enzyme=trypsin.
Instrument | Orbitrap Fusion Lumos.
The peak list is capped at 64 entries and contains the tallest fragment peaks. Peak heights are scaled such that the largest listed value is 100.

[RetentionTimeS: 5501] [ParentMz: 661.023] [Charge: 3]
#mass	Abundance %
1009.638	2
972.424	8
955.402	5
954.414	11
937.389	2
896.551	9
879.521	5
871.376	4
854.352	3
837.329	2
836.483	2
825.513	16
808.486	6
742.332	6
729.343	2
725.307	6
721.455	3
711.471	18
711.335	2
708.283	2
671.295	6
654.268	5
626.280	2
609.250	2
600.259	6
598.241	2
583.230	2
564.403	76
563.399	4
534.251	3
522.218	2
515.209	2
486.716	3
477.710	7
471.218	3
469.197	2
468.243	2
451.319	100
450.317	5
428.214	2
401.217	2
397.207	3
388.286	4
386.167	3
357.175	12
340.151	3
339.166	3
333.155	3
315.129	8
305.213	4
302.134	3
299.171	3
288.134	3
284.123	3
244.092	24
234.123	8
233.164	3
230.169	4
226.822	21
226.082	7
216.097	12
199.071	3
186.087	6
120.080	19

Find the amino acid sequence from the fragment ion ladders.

At charge 3+, a precursor m/z of 661.023 gives a neutral mass of 1980.047 Da.

y series, C-terminal residue first, counted from water plus a proton (19.018):
y1 451.319: +432.301 = K(+304.21)
y2 564.403: +113.084 = L/I
y3 711.471: +147.068 = F
y4 825.513: +114.042 = N
y5 896.551: +71.038 = A
y6 1009.638: +113.087 = L/I
From the final y ion to the full peptide (MH+): 971.42 = a gap, left open

b ladder, starting at 1.007 for a proton, read from the N-terminus:
b2 244.092: +243.085 = a gap that fits D + Q, or E + N, or G + W (order open)
b3 357.175: +113.083 = L/I
b4 471.218: +114.043 = N
b5 600.259: +129.041 = E
b6 671.295: +71.036 = A
b7 742.332: +71.037 = A
b8 871.376: +129.044 = E
b9 972.424: +101.048 = T

Combined: [gap 243.085]LNEAAETLANFLK(+304.21). These steps give only the mass of each gap. L stands for leucine or isoleucine, which have the same mass.

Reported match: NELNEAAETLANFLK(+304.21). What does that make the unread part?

243.085: NE, 243.086 by calculation
Total: 1980.049 Da calculated, 1980.047 Da from the precursor.

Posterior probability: 99%
Identified fragments: 451.32 -> y_1 | 564.40 -> y_2 | 244.09 -> b_2 | 120.08 -> imm. F | 711.47 -> y_3 | 825.51 -> y_4 | 357.18 -> b_3 | 216.10 -> a_2 | 954.41 -> b_9-H2O | 896.55 -> y_5 | 315.13 -> NEA internal | 972.42 -> b_9 | 226.08 -> b_2-H2O | 808.49 -> y_4-NH3 | 725.31 -> b_7-NH3 | 671.30 -> b_6 | 600.26 -> b_5 | 742.33 -> b_7 | 186.09 -> AN internal | 879.52 -> y_5-NH3 | 955.40 -> b_9-NH3 | 654.27 -> b_6-NH3 | 305.21 -> whole tag | 871.38 -> b_8 | 471.22 -> b_4 | 284.12 -> AET-H2O internal | 339.17 -> b_3-H2O | 386.17 -> NEAA internal | 299.17 -> LAN internal | 302.13 -> AET internal | 854.35 -> b_8-NH3 | 340.15 -> b_3-NH3 | 333.16 -> ANF internal | 428.21 -> LNEA internal | 583.23 -> b_5-NH3 | 1009.64 -> y_6